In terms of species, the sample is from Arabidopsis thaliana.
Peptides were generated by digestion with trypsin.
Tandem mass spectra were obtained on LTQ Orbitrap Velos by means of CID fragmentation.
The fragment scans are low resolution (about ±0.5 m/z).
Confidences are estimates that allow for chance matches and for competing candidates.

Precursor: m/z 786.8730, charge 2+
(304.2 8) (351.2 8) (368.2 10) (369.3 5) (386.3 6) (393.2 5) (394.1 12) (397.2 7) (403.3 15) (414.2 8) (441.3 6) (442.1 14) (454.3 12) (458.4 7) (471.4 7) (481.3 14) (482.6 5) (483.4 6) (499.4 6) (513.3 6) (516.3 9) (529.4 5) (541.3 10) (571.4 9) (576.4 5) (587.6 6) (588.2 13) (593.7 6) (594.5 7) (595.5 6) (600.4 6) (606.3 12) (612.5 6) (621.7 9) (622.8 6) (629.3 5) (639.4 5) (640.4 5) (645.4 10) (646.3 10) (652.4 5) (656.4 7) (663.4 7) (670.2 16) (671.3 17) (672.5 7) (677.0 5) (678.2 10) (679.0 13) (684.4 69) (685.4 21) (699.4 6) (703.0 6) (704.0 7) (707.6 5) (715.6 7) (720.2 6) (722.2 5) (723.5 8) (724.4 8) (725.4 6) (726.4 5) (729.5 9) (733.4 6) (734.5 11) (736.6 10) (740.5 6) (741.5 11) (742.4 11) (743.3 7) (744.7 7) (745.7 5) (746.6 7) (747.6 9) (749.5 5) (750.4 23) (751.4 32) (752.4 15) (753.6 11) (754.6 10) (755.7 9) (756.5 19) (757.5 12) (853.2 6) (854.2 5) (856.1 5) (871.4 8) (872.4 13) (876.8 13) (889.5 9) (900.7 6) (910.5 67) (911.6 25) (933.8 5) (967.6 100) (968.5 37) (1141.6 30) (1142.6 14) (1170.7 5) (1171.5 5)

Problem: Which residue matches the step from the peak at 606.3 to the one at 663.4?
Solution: Peak-to-peak difference 57.1; matches glycine (G), residue mass 57.0.

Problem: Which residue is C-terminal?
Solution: R = arginine.

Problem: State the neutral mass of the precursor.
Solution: Applying (m/z − 1.00728) × 2 yields 1571.731 Da.

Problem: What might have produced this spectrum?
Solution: TDNTC(pam)GPEPALVER - fairly high

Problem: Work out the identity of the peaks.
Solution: 304.2: y(2)+, 403.3: y(3)+, 516.3: y(4)+, 684.4: y(6)+, 910.5: y(8)+, 967.6: y(9)+, 1141.6: y(10)+, 571.4: y(10)++, 679.0: y(12)++, 736.6: y(13)++, 606.3: b(5)+, 663.4: b(6)+, 889.5: b(8)+, 1170.7: b(11)+, 386.3: y(3)-NH3+, 499.4: y(4)-NH3+, 414.2: b(4)-H2O+, 588.2: b(5)-H2O+, 645.4: b(6)-H2O+, 871.4: b(8)-H2O+, 872.4: b(8)-NH3+, 685.4: y(6)+ 13C, 911.6: y(8)+ 13C, 968.5: y(9)+ 13C, 1142.6: y(10)+ 13C, 1171.5: b(11)+ 13C